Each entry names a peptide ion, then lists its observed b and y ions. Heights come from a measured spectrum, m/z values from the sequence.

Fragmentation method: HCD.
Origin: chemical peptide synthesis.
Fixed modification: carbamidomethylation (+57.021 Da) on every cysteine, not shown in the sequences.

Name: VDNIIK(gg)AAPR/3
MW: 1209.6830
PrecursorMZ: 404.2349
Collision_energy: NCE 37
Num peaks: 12
175.119 300 y1
215.103 180 b2
272.172 300 y2
328.696 30 y5 2+
329.146 290 b3
343.209 330 y3
414.246 999 y4
442.230 50 b4
556.315 10 y9 2+
656.384 350 y5
769.468 300 y6
882.552 40 y7

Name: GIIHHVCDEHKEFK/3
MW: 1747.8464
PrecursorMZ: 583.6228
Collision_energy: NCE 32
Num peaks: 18
147.113 440 y1
171.113 130 b2
294.181 440 y2
344.692 80 y5 2+
421.256 190 b4
423.224 60 y3
551.319 80 y4
558.315 150 b5
596.277 190 y9 2+
663.822 90 b11 2+
664.806 999 y10 2+
728.344 290 b12 2+
733.336 709 y11 2+
789.878 350 y12 2+
932.441 300 b8
1061.483 70 b9
1092.478 190 y8
1191.546 90 y9

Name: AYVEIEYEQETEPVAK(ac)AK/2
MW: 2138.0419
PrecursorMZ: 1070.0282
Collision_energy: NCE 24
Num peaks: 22
147.113 40 y1
218.150 330 y2
235.108 250 b2
334.176 160 b3
388.255 280 y3
459.293 370 y4
463.219 539 b4
576.303 240 b5
655.414 999 y6
705.345 370 b6
784.456 290 y7
868.409 300 b7
885.504 390 y8
997.451 200 b8
1014.547 380 y9
1142.605 480 y10
1254.552 190 b10
1271.648 470 y11
1434.711 549 y12
1484.643 80 b12
1563.754 519 y13
1676.838 70 y14

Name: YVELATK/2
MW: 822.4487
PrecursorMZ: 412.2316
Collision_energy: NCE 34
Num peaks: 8
147.113 519 y1
248.160 739 y2
263.139 190 b2
319.198 679 y3
392.182 50 b3
432.282 380 y4
561.324 999 y5
660.393 579 y6

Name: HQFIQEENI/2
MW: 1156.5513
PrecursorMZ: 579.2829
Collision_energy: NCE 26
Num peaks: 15
132.102 280 y1
246.145 480 y2
263.642 30 b4 2+
266.125 220 b2
327.672 110 b5 2+
375.187 60 y3
392.193 220 b6 2+
413.193 240 b3
456.714 130 b7 2+
504.230 40 y4
526.277 799 b4
654.336 919 b5
783.378 769 b6
912.421 999 b7
1026.464 490 b8

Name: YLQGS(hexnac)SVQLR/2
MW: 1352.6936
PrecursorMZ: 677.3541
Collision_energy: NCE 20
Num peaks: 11
175.119 100 y1
277.155 819 b2
288.203 270 y2
405.213 999 b3
416.262 310 y3
462.235 120 b4
515.330 130 y4
539.280 769 y8 2+
602.362 130 y5
949.495 579 y7
1077.553 150 y8

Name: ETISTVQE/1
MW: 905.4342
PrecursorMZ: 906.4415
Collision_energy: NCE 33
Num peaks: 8
148.060 43 y1
231.098 585 b2
276.119 999 y2
344.182 457 b3
375.187 271 y3
431.214 171 b4
532.261 114 b5
563.267 57 y5

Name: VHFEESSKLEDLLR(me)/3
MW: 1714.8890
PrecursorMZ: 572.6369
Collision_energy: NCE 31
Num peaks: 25
189.135 160 y1
237.135 490 b2
302.219 20 y2
384.203 100 b3
415.303 140 y3
450.779 30 y7 2+
513.246 20 b4
529.269 20 b9 2+
530.330 160 y4
537.811 80 y9 2+
602.333 100 y10 2+
642.288 50 b5
659.372 420 y5
666.854 180 y11 2+
729.320 80 b6
740.388 999 y12 2+
772.456 340 y6
808.918 70 y13 2+
816.352 20 b7
900.551 30 y7
944.447 50 b8
987.583 50 y8
1057.531 50 b9
1074.615 50 y9
1203.658 30 y10

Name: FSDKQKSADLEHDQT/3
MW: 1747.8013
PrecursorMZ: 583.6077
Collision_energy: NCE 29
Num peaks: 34
120.066 367 y1
235.108 382 b2
248.124 220 y2
350.135 103 b3
363.151 103 y3
367.695 162 b6 2+
411.211 338 b7 2+
446.730 235 b8 2+
478.230 118 b4
500.210 264 y4
504.243 411 b9 2+
508.220 15 y9 2+
560.785 73 b10 2+
572.267 455 y10 2+
606.288 250 b5
625.307 162 b11 2+
629.253 132 y5
636.297 59 y11 2+
693.836 323 b12 2+
700.344 176 y12 2+
734.383 147 b6
742.337 470 y6
751.350 999 b13 2+
757.858 338 y13 2+
801.374 514 y14 2+
815.379 250 b14 2+
821.415 15 b7
857.364 220 y7
892.452 29 b8
928.401 147 y8
1007.479 44 b9
1015.433 162 y9
1143.528 44 y10
1249.606 73 b11